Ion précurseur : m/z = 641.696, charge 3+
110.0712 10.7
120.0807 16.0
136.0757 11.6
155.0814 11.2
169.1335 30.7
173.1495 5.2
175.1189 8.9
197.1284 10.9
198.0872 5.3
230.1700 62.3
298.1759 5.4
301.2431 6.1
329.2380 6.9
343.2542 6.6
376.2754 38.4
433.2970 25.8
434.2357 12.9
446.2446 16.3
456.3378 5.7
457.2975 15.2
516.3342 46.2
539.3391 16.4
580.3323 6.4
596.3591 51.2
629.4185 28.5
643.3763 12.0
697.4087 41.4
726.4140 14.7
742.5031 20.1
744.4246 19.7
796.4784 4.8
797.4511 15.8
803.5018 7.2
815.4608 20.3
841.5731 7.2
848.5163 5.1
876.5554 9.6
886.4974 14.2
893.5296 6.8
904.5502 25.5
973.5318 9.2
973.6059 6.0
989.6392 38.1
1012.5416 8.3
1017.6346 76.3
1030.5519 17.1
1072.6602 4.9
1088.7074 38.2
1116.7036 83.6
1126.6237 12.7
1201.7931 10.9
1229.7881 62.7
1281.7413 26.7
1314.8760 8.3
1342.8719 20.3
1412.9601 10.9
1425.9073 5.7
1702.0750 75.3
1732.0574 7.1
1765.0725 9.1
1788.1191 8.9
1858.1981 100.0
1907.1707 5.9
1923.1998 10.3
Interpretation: [TMT6plex]-VQWTAASGPVTGYK[TMT6plex] 99%
Elemental formula: C83[13C]8H141N19[15N]2O24 | Cleavages seen: 13 of 13 | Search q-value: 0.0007 | From protein: Collagen alpha-1(VII) chain (COL7A1, Q02388) | Protein's organism: Homo sapiens | Precursor neutral mass: 1922.066 Da | Order not fixed by the main ion series: none
Peak assignments:
230.1700  cleaved tag
596.3591  y3
697.4087  y4
376.2754  y1
815.4608  b5
744.4246  b4
1030.5519  b8
539.3391  y2
797.4511  b5-H2O
457.2975  b2
726.4140  b4-H2O
886.4974  b6
643.3763  b3
136.0757  immonium Y
973.5318  b7
1012.5416  b8-H2O
329.2380  b1
893.5296  y6
301.2431  a1
298.1759  PVT internal
796.4784  y5

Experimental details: Sample organism: Homo sapiens. The sample: material: esophageal biopsy; multiplexed: Barrett's esophagus, paired adjacent normal and non-Barrett's control biopsies. Proteins were proteolysed with trypsin. The mass spectrometer used for acquisition was Q Exactive HF-X. These are deconvoluted peaks, so an ion of higher charge, the precursor included, can appear at its 1+ m/z.